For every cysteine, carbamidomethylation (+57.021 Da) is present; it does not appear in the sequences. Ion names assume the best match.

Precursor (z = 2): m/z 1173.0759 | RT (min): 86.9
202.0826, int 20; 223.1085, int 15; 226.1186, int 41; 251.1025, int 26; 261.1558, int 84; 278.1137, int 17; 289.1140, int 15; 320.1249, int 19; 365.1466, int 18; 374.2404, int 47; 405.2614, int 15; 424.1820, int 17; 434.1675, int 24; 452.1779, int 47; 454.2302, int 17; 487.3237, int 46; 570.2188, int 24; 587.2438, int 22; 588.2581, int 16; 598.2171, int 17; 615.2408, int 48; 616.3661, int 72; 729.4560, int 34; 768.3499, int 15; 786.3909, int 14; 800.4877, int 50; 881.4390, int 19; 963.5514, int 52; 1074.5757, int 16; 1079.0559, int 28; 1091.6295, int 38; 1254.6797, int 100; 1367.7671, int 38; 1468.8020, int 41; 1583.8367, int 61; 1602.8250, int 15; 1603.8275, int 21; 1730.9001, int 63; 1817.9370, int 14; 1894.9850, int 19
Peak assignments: internal SN (202.0826), a2 (223.1085), b2 (251.1025), y2 (261.1558), internal NY (278.1137), internal SSN (289.1140), b3-H2O (320.1249), internal SNY (365.1466), y3 (374.2404), a4 (424.1820), b4-H2O (434.1675), b4 (452.1779), y4 (487.3237), a5 (587.2438), b5-NH3 (598.2171), b5 (615.2408), y5 (616.3661), y6 (729.4560), y7 (800.4877), y8 (963.5514), y9-NH3 (1074.5757), y10 (1254.6797), y11 (1367.7671), y12 (1468.8020), y13 (1583.8367), y14 (1730.9001)
Shortlist:
1. YSSNYFDTLYQYAIELINK	very strong, 99%
Modifications: none
Elemental formula: C110H157N23O34
Calculated monoisotopic mass: 2344.1263 Da
Explained intensity: 77%
Bonds covered: 14 of 18
Order taken from the database: Y1-S2, S3-N4, Y10-Q11, N18-K19

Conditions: organism=Photorhabdus laumondii. Protein cleavage by trypsin. The measurements were made on Q Exactive.